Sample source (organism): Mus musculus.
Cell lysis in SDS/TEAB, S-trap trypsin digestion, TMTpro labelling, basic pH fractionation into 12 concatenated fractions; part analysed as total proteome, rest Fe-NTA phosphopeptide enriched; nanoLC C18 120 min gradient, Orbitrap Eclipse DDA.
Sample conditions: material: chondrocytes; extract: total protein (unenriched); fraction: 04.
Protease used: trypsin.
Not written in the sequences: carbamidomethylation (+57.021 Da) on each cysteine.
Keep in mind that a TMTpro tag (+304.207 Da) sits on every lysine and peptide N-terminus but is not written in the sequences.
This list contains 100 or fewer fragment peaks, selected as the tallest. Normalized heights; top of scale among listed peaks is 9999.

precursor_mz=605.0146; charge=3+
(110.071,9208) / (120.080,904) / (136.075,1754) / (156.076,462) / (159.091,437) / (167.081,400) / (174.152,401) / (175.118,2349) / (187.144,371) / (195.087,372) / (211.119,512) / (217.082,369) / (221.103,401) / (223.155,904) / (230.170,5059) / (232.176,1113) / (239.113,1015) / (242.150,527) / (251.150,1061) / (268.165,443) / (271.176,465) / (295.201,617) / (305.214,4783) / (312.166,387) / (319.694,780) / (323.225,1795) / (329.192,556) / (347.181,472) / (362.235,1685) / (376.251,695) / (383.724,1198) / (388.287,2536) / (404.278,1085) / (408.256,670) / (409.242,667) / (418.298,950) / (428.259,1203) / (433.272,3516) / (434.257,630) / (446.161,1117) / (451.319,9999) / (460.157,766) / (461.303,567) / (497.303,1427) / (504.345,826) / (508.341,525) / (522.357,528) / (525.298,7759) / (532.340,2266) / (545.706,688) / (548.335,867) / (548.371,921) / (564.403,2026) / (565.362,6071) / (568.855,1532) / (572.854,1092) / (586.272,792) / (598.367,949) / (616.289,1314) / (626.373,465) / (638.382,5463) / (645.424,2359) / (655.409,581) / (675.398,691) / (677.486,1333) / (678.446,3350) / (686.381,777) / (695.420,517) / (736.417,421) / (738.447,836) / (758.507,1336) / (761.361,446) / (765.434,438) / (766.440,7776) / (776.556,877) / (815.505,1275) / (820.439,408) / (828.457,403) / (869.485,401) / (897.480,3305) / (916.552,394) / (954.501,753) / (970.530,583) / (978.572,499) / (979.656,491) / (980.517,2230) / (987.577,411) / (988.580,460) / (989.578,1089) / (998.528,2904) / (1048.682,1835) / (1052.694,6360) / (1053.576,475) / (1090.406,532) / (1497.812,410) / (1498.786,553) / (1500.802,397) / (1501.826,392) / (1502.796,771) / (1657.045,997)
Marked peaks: 451.319: y(1), 565.362: y(2), 678.446: y(3), 815.505: y(4), 408.256: y(4) 2+, 916.552: y(5), 362.235: b(1), 525.298: b(2), 638.382: b(3), 766.440: b(4), 897.480: b(5), 998.528: b(6), 548.335: y(2)-NH3, 980.517: b(6)-H2O, 497.303: a(2), 738.447: a(4), 869.485: a(5), 970.530: a(6), 211.119: int TH-CO, 221.103: int TH-H2O, 223.155: int HL-CO, 239.113: int TH, 242.150: int IQ, 251.150: int HL, 110.071: immonium H, 136.075: immonium Y, 305.214: tag ion
Sequence: GYIQMTHLNK [99%]
Theoretical neutral mass: 1812.0213 Da
Precursor error: +0.4 ppm
Share of listed intensity explained: 51%
Cleavages seen: 9 of 9
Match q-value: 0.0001
Protein match: Multidrug resistance-associated protein 1 (Abcc1, O35379)
Location: 63-72
Species: Mus musculus
Order not shown by the fragments: none